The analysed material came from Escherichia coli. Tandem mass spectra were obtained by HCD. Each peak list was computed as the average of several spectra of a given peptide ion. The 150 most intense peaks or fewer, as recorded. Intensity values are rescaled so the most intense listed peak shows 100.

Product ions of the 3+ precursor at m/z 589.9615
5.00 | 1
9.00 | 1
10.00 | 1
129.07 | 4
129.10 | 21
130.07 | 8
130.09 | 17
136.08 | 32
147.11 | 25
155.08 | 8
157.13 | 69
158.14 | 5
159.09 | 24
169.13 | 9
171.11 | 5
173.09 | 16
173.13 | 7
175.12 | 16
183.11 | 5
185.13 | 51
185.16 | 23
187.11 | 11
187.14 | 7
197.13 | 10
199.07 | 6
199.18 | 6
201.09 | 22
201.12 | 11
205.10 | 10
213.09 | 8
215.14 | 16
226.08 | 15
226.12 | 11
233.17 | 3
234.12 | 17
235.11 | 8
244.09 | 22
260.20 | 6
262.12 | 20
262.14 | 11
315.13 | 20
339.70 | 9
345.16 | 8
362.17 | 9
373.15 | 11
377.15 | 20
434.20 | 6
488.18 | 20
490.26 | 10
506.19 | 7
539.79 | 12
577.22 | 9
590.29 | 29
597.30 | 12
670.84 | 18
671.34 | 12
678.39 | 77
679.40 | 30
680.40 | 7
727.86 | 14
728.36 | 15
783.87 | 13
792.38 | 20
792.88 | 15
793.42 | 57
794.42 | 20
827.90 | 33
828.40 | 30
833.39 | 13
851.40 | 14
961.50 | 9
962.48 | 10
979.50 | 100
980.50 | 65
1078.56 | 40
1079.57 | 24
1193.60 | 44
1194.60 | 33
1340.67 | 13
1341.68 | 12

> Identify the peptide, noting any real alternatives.
IAENFDVWDFRLDK, probability 0.99

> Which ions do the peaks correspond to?
979.50 y7+, 678.39 y5+, 157.13 a2+, 980.50 y7+ iso1, 793.42 y6+, 185.13 b2+, 1193.60 y9+, 1078.56 y8+, 1194.60 y9+ iso1, 827.90 y13++, 679.40 y5+ iso1, 828.40 y13++ iso1, 147.11 y1+, 159.09 imm W, 1079.57 y8+ iso1, 201.09 internal-AE, 244.09 internal-EN, 129.10 y1-H2O+, 794.42 y6+ iso1, 262.12 internal-NF, 377.15 internal-NFD, 792.38 y12++, 315.13 internal-AEN, 670.84 y10++, 130.09 y1-NH3+, 234.12 internal-NF-CO, 173.09 internal-AE-CO, 226.08 internal-EN-H2O, 728.36 y11++ iso1, 792.88 y12++ iso1, 727.86 y11++, 1340.67 y10+, 783.87 y12-NH3++, 1341.68 y10+ iso1, 539.79 y8++, 671.34 y10++ iso1, 597.30 y9++, 262.14 y2+, 490.26 y7++, 962.48 y7-NH3+, 961.50 y7-H2O+, 362.17 internal-FDV, 339.70 y5++, 680.40 y5+ iso2, 506.19 internal-ENFD, 158.14 a2+ iso1

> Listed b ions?
b2.

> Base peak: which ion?
The signal at m/z 979.50 is annotated y7+: the last 7 residues (WDFRLDK), charge 1+.

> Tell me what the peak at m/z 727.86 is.
m/z 727.86 is y11++: the last 11 residues (NFDVWDFRLDK), charge 2+.

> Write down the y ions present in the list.
y1, y2, y5, y6, y7, y8, y9, y10, y11, y12 and y13.